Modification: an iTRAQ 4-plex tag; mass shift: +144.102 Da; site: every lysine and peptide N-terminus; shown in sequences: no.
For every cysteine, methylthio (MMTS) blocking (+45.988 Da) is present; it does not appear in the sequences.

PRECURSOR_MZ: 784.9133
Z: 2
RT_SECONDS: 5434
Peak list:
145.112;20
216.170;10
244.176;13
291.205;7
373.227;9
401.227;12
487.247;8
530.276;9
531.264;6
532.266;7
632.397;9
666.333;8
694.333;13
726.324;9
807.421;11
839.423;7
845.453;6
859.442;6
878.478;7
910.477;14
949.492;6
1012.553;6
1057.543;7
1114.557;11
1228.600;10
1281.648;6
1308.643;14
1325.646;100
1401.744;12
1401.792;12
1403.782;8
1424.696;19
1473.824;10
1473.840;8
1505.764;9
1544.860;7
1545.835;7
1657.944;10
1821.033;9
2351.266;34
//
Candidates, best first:
#1 VPNGFAITSEAYR, probability 0.99
Calculated monoisotopic mass: 1567.8116 Da | Mass error: +0.3 ppm | Backbone bonds with an ion: 6 of 12 | Protein: Phosphoenolpyruvate synthase (DN052_00360, A0A2W1KGQ2) | Organism: Acidithiobacillus ferrooxidans | Precursor neutral mass: 1567.812 Da
Fragment ions: 839.42 [y7], 910.48 [y8], 1057.54 [y9], 1114.56 [y10], 1228.60 [y11], 1325.65 [y12], 244.18 [b1], 1308.64 [y12-NH3]

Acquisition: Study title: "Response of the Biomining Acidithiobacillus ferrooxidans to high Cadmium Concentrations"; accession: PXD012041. Species of origin: Acidithiobacillus ferrooxidans ATCC 53993. Experimental condition: strain: ATCC 53993; material: cells; itraq mix: control (114), adapted to 100 mM CdSO4 (115), 60 min shock in 75 mM CdSO4 (116). Proteins were proteolysed with trypsin. Tandem mass spectra were obtained on TripleTOF 5600.